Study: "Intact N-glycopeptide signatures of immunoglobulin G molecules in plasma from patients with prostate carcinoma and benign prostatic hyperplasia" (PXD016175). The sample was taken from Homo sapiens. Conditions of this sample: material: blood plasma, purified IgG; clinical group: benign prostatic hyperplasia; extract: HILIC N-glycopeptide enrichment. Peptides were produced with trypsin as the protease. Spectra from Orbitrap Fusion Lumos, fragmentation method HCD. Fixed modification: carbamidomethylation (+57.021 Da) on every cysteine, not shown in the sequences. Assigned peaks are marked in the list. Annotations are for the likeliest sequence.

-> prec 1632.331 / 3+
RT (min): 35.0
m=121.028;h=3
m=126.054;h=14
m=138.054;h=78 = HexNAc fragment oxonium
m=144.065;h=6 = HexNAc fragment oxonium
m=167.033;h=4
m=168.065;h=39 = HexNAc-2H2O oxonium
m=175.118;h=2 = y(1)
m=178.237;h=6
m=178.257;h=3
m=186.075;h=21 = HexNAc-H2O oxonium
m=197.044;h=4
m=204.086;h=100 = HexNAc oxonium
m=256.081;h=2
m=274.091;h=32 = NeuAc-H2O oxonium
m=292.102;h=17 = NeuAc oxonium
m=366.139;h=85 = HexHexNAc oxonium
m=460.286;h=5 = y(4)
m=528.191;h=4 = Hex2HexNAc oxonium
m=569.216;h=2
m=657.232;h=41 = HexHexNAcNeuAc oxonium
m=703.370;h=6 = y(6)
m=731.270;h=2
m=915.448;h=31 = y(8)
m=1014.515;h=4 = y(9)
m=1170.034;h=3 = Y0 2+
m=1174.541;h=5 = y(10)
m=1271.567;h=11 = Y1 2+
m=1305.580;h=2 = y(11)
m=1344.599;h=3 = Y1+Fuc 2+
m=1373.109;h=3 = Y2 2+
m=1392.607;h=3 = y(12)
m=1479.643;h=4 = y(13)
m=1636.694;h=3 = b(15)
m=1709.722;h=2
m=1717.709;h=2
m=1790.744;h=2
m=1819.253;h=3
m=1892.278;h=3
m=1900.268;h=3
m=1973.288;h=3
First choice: GLTFQQN[Glycan:HexNAc5Hex5Fuc1NeuAc2]ASSMCVPDQDTAIR picked at isotope +2 (very likely)
PTMs: an N-glycan of composition HexNAc5Hex5Fuc1NeuAc2 on N7; Molecular formula: C194H314N36O105S2; Explained intensity: 90%; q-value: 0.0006; Neutral mass: 4893.971 Da (M+2 peak); Order not fixed by the main ion series: G1-A8, P14-D15, Q16-D17, T18-I20